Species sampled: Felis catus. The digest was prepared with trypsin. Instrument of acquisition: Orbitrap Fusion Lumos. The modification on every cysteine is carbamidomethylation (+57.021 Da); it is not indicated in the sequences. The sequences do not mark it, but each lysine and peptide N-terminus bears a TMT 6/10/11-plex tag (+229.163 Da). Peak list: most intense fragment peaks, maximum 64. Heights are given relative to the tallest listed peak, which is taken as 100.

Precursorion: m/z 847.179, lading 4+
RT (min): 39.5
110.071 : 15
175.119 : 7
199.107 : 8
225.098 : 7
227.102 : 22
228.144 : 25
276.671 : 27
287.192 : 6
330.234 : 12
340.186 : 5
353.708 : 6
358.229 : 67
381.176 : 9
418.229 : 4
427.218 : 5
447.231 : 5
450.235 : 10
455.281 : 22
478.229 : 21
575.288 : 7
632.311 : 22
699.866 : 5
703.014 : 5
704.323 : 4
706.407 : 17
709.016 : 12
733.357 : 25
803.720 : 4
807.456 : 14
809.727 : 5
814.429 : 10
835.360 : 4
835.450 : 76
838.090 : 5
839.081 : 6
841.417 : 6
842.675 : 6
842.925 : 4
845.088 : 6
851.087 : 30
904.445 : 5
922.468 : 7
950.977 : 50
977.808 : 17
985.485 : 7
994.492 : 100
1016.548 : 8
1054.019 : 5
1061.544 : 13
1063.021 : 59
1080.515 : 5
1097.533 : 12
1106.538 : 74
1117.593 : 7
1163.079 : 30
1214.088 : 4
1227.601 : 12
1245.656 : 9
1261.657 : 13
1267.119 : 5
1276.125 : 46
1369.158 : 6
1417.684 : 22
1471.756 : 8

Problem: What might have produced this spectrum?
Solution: GAPPPGEPELSHSGSERPEQTGLLTGGASGGAR, probability 99%

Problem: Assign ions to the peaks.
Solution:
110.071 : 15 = imm(H)
175.119 : 7 = y1
199.107 : 8 = int(EP-CO)
225.098 : 7 = int(SH)
227.102 : 22 = int(EP)
228.144 : 25 = y2-H2O
276.671 : 27 = ?
287.192 : 6 = b1
330.234 : 12 = a2
340.186 : 5 = int(PEL)
353.708 : 6 = ?
358.229 : 67 = b2
381.176 : 9 = int(PPGE)
418.229 : 4 = ?
427.218 : 5 = int(PELS)
447.231 : 5 = y5
450.235 : 10 = ?
455.281 : 22 = b3
478.229 : 21 = int(PPPGE)
575.288 : 7 = y7
632.311 : 22 = y8
699.866 : 5 = b12++
703.014 : 5 = ?
704.323 : 4 = ?
706.407 : 17 = b6
709.016 : 12 = y22+++
733.357 : 25 = y9
803.720 : 4 = ?
807.456 : 14 = a7
809.727 : 5 = b22+++
814.429 : 10 = y17++
835.360 : 4 = ?
835.450 : 76 = b7
838.090 : 5 = ?
839.081 : 6 = ?
841.417 : 6 = ?
842.675 : 6 = parent-H2O++++
842.925 : 4 = parent-NH3++++
845.088 : 6 = ?
851.087 : 30 = y26+++
904.445 : 5 = ?
922.468 : 7 = y19++
950.977 : 50 = y20++
977.808 : 17 = y30+++
985.485 : 7 = y21-H2O++
994.492 : 100 = y21++
1016.548 : 8 = y12
1054.019 : 5 = y22-H2O++
1061.544 : 13 = b9
1063.021 : 59 = y22++
1080.515 : 5 = ?
1097.533 : 12 = y23-H2O++
1106.538 : 74 = y23++
1117.593 : 7 = y13
1163.079 : 30 = y24++
1214.088 : 4 = b22++
1227.601 : 12 = y25++
1245.656 : 9 = y14
1261.657 : 13 = b11
1267.119 : 5 = y26-H2O++
1276.125 : 46 = y26++
1369.158 : 6 = y28++
1417.684 : 22 = y29++
1471.756 : 8 = y16

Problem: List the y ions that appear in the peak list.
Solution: y1, y5, y7, y8, y9, y12, y13, y14, y16, y17, y19, y20, y21, y22, y23, y24, y25, y26, y28, y29 and y30.

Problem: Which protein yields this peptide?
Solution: Ig-like domain-containing protein (BCAM, A0ABI7Y6U1), residues 579 to 611.

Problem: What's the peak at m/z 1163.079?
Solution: m/z 1163.079, ion y24++, the last 24 residues (LSHSGSERPEQTGLLTGGASGGAR), charge 2+.

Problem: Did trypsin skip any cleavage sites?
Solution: Missed sites: 0.